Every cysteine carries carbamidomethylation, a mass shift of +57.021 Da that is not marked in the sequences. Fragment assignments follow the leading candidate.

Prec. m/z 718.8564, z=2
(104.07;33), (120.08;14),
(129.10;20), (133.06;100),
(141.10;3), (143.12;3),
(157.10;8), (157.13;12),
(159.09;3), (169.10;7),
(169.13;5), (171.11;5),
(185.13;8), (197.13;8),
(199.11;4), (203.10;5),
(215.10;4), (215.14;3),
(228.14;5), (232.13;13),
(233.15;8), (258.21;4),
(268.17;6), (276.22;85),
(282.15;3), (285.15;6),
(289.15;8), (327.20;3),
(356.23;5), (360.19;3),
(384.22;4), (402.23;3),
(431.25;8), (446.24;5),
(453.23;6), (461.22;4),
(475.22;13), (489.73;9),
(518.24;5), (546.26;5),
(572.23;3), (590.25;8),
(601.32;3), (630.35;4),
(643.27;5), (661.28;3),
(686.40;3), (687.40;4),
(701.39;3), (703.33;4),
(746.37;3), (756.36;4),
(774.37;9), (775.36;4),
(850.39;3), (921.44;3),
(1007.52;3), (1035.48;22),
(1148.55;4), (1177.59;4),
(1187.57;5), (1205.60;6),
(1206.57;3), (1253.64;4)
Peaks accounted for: immonium F at 120.08; y1 at 133.06; a2 at 141.10; b2 at 169.10; y2-17 at 215.10; GGL internal at 228.14; y2 at 232.13; b3 at 268.17; GGLG internal at 285.15; y3 at 289.15; GLGV internal at 327.20; PVY internal at 360.19; y4-18 at 384.22; y4 at 402.23; PVYD internal at 475.22; b5 at 546.26; PVYDD internal at 590.25; b6-18 at 643.27; b6 at 661.28; PVYDDL internal at 703.33; a7 at 746.37; b7-18 at 756.36; b7 at 774.37; b8 at 921.44; b10 at 1035.48; a12 at 1177.59; b12-18 at 1187.57; b12 at 1205.60
Likeliest peptide: APVYDDLFGGLGVN (very strong)
Elemental formula: C66H97N15O21
Theoretical neutral mass: 1435.6983 Da
Error: -0.1 ppm
Backbone bonds with an ion: 10 of 13
Protein: J domain-containing protein (AXG93_2189s1230, A0A176WQV3)
Protein positions: 155-168
Protein's organism: Marchantia polymorpha
Observed mass: 1435.698 Da
Cleavage: one end was not made by the enzyme

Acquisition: The sample was prepared from Marchantia polymorpha. Protease: trypsin. How were the spectra acquired? On Q Exactive, using HCD.